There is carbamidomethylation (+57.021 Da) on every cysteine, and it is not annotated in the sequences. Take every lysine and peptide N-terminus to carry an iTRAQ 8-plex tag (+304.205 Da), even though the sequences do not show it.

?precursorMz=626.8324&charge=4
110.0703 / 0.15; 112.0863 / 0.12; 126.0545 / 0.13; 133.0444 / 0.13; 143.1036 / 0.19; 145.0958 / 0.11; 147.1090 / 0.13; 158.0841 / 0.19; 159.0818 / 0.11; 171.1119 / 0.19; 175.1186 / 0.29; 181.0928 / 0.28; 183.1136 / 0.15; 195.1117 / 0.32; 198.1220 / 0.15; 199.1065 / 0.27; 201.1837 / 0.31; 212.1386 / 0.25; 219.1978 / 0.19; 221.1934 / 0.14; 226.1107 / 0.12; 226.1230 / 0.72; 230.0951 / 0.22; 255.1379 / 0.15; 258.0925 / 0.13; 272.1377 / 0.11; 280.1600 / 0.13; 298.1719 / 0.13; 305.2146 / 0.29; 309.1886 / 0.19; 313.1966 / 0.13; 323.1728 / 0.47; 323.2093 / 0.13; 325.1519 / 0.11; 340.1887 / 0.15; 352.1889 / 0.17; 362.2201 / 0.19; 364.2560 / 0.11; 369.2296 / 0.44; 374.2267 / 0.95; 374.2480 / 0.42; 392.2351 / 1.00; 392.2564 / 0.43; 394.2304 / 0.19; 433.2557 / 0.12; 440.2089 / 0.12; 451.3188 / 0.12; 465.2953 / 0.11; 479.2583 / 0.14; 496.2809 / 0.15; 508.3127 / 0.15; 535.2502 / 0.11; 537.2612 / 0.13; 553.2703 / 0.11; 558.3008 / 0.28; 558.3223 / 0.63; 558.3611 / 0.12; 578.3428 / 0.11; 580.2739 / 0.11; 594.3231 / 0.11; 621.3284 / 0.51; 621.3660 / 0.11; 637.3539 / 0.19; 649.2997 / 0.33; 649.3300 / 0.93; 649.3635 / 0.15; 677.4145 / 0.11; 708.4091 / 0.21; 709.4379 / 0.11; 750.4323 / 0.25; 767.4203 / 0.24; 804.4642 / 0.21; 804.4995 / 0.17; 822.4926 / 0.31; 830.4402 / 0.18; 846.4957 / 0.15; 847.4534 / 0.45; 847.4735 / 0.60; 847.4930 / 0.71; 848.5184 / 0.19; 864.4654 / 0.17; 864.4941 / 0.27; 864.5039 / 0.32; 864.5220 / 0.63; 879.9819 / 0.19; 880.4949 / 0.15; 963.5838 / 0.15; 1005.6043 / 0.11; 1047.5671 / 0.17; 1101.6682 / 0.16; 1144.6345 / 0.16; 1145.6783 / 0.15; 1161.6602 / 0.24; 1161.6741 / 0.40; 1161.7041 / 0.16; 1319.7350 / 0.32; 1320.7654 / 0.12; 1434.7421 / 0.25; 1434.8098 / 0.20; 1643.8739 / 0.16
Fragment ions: 112.0863: Imm-R-NH3, 133.0444: Imm-C(cam), 175.1186: y1, 305.2146: tag ion, 323.1728: internal PPQ, 340.1887: internal PLE, 364.2560: a1, 369.2296: y3, 508.3127: internal PTVPL, 621.3284: a3, 637.3539: y5-NH3, 649.3300: b3, 750.4323: y6-NH3, 767.4203: y14 2+, 846.4957: y7-H2O, 847.4735: y7-NH3, 864.5039: y7, 879.9819: y16 2+, 963.5838: y8, 1144.6345: y10-NH3, 1161.6741: y10, 1319.7350: y12, 1434.7421: y13, 1643.8739: y15-H2O
Call: SPCPPQVDGTPTVPLERPPR
Confidence: 99%
Modifications: only the fixed ones
Calculated monoisotopic mass: 2503.3160 Da
Error: -6.2 ppm
Matched intensity: 29%
Backbone bonds with an ion: 10 of 19
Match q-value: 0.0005
Protein match: Phosphoinositide-3-kinase adaptor protein 1 (PIK3AP1, A0ABI7WY36)
Position in protein: 797-816

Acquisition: organism=Felis catus. The sample: time: 7 days post-infection. The enzyme used for digestion was trypsin. Tandem mass spectra were obtained on TripleTOF 5600.